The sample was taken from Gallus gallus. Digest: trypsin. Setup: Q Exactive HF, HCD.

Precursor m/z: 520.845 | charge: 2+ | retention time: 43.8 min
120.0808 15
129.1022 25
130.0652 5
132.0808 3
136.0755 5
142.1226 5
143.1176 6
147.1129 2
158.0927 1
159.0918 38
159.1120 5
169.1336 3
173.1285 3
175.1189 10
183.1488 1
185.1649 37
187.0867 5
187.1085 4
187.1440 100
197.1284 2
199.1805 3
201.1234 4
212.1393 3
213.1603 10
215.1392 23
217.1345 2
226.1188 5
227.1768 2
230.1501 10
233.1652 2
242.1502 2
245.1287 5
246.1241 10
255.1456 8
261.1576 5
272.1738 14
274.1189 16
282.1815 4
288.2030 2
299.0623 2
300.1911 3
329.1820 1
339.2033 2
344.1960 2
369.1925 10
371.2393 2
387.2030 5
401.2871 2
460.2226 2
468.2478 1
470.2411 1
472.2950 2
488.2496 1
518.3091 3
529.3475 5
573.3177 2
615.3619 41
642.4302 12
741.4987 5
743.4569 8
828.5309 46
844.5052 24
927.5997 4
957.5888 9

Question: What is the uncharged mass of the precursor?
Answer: Neutral mass: 1039.675 Da; formula: (m/z − 1.00728) × 2.

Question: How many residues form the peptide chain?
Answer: Peptide length = 9 residues.

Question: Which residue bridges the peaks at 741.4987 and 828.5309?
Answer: Peak-to-peak difference 87.0322; matches serine (S), residue mass 87.0320.

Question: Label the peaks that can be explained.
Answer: 175.12 (y1 +R); 288.20 (y2 +L); 401.29 (y3 +L); 529.35 (y4 +Q); 642.43 (y5 +L); 741.50 (y6 +V); 828.53 (y7 +S); 927.60 (y8 +V); 213.16 (b2 +LV); 300.19 (b3 +S); 158.09 (y1-NH3); 282.18 (b3-H2O); 185.16 (a2)

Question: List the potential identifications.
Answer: LVSVLQLLR, probability 99%
Apparently also in the isolation window: TLLSWITKPFVPR, charge 3, m/z 519.98; its peaks: 215.14 (b2); 272.17 (y2); 371.24 (y3); 518.31 (y4); 615.36 (y5); 743.46 (y6); 844.51 (y7); 957.59 (y8)